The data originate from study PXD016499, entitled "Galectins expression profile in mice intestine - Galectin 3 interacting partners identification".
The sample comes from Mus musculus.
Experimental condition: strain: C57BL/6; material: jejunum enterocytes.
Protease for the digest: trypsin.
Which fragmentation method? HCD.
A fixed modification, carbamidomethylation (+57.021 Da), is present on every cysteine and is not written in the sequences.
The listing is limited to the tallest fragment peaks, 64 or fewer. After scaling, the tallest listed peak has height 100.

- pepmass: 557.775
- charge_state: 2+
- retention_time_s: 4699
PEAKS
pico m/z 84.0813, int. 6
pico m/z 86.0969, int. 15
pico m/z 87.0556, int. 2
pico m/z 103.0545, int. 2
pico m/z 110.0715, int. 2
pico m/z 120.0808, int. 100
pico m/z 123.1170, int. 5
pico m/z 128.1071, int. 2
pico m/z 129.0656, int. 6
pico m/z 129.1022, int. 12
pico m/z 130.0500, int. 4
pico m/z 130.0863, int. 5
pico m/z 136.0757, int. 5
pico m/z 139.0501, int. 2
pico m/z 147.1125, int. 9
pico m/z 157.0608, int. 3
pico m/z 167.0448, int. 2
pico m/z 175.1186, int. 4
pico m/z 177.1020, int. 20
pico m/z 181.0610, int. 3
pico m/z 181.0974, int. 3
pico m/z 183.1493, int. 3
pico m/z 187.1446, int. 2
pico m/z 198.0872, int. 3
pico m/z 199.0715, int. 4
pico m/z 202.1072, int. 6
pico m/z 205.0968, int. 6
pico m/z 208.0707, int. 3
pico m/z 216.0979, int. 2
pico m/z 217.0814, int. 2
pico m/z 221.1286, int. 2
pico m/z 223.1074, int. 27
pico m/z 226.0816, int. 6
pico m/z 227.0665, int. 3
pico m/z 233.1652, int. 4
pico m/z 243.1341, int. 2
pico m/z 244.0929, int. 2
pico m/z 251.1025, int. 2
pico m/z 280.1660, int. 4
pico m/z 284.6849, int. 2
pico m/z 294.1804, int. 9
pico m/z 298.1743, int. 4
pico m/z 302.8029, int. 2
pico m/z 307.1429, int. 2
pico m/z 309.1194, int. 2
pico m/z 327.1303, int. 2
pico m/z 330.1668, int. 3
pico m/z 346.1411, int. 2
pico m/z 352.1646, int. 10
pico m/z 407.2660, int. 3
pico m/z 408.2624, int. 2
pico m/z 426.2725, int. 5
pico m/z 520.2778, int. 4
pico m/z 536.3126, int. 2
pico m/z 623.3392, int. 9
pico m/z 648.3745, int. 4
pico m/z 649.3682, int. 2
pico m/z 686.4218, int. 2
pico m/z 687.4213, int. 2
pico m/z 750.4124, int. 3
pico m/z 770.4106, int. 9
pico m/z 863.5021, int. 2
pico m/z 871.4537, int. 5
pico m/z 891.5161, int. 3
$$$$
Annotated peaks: imm. K-NH3 = 84.08, imm. L/I = 86.10, imm. N = 87.06, imm. F = 120.08, a1 = 129.07, y1-H2O = 129.10, y1-NH3 = 130.09, y1 = 147.11, b1 = 157.06, SE-H2O internal = 199.07, a2 = 216.10, SE internal = 217.08, b2-H2O = 226.08, b2-NH3 = 227.07, EL internal = 243.13, b2 = 244.09, y2 = 294.18, b3-H2O = 327.13, SEL internal = 330.17, y3 = 407.27, y4 = 536.31, y5 = 623.34, y6 = 770.41, y7 = 871.45
Best hit: [Acetyl]-NSTFSELFK, probability 99%
Chemical formula: C51H75N11O17 | Calculated mass: 1113.5342 Da | Bonds covered: 8 of 8 | Stretches of unproven order: none